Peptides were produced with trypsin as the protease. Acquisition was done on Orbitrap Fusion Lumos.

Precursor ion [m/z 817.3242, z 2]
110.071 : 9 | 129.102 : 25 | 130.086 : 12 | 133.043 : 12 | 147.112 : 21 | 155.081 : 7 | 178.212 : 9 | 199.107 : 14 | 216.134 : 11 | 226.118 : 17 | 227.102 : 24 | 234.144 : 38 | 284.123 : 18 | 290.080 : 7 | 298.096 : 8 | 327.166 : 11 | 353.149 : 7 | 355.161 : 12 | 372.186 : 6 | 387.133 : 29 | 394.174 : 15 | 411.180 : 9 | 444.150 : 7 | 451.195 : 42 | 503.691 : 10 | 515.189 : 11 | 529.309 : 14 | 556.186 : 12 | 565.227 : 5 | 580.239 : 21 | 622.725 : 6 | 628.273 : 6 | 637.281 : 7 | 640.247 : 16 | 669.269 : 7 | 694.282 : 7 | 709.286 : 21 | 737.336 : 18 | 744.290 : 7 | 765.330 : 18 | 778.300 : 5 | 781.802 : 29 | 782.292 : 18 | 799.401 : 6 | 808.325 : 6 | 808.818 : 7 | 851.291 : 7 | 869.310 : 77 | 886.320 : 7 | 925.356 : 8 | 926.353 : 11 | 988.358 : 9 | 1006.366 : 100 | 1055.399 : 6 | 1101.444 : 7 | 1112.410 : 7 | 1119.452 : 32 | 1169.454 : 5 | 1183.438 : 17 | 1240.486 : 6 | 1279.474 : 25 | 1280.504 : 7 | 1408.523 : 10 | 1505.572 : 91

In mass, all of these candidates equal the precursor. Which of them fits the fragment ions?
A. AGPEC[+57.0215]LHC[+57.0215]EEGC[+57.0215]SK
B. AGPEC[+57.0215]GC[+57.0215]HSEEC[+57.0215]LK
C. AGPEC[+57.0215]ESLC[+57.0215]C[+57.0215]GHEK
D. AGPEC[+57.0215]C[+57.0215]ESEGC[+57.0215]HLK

A - AGPEC[+57.0215]LHC[+57.0215]EEGC[+57.0215]SK. For the b and y ions, the match counts are 22 for A, 12 for B, 10 for C and 10 for D.

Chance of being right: 99%
Fragment assignments: 147.11 = y1, 234.14 = y2, 394.17 = y3, 451.20 = y4, 580.24 = y5, 709.29 = y6, 869.31 = y7, 1006.37 = y8, 503.69 = y8(2+), 1119.45 = y9, 1279.47 = y10, 640.25 = y10(2+), 1408.52 = y11, 1505.57 = y12, 781.80 = y13(2+), 226.12 = b3, 355.16 = b4, 515.19 = b5, 628.27 = b6, 765.33 = b7, 925.36 = b8, 1183.44 = b10, 129.10 = y1-18, 130.09 = y1-17, 216.13 = y2-18, 851.29 = y7-18, 988.36 = y8-18, 1101.44 = y9-18, 744.29 = y12-18(2+), 327.17 = a4, 737.34 = a7, 808.33 = p-18(2+), 155.08 = int. GP, 199.11 = int. PE-28, 227.10 = int. PE, 284.12 = int. GPE, 290.08 = int. EC[+57.0215], 298.10 = int. HC[+57.0215], 387.13 = int. PEC[+57.0215], 411.18 = int. C[+57.0215]LH, 444.15 = int. GPEC[+57.0215], 110.07 = immonium H, 133.04 = immonium C(cam)